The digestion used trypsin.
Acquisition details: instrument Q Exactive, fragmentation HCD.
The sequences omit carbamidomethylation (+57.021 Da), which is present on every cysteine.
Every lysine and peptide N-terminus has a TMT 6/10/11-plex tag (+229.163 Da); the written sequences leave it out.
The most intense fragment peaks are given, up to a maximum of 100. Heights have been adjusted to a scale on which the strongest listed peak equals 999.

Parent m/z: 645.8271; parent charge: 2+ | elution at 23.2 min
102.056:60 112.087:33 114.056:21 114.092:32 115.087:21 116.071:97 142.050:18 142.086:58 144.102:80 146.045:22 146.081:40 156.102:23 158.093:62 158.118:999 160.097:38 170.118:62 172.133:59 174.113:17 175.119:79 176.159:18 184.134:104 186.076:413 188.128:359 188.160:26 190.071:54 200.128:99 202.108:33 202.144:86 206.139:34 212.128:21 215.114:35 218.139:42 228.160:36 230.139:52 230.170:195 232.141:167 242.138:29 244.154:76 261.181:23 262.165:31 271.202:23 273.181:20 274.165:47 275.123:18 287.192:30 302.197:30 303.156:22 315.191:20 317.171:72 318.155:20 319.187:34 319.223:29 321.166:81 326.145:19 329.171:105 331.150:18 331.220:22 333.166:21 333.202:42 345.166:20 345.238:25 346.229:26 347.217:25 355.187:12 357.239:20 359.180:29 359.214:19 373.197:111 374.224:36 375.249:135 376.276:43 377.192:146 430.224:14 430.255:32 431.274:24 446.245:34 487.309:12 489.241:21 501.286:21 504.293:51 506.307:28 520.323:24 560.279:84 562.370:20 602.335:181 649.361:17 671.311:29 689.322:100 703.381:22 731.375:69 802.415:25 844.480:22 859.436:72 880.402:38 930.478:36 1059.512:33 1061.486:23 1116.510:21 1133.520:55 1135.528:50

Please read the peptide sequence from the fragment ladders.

Precursor m/z 645.8271 at 2+ works out to 1289.640 Da neutral mass.

The y ions, taken from the C-terminus, build up from water plus a proton (19.018):
y1 175.119: +156.101 = R
y2 232.141: +57.022 = G
y(n) 489.241: +257.100 = a gap that may be A + W, or C(+57.02) + P, or E + Q (this step gives no order)
y(n) 560.279: +71.038 = A
y(n) 689.322: +129.043 = E
The whole peptide (MH+) lies 601.32 above the last y ion, matching maybe W + W, after taking off the terminal +229.16

b ions: N-terminus first, starting mass one proton (1.007):
b1 287.192: +286.185 = G with the terminal +229.16
b2 374.224: +87.032 = S
b3 487.309: +113.085 = L/I
b4 602.335: +115.026 = D
b5 731.375: +129.040 = E
b6 802.415: +71.040 = A
b7 859.436: +57.021 = G
b8 930.478: +71.042 = A
b9 1059.512: +129.034 = E
Subtract the last b ion from the whole peptide (MH+, less water): 213.12 = a gap that may be G + R, or N + V (this step gives no order)

The spectrum matches GSLDEAGAEGR, whose calculated mass is 1289.641 Da. The ladders do not distinguish L from I.

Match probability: 99%
Assignments:
immonium E	102.056
immonium R-NH3	112.087
y(1)-NH3	158.093
y(1)	175.119
y(2)-NH3	215.114
whole tag	230.170
y(2)	232.141
b(1)	287.192
y(7)++	345.166
a(2)	346.229
b(2)	374.224
b(3)	487.309
y(5)	489.241
y(6)	560.279
b(4)	602.335
y(7)-H2O	671.311
y(7)	689.322
a(5)	703.381
b(5)	731.375
b(6)	802.415
b(7)	859.436
b(8)	930.478
b(9)	1059.512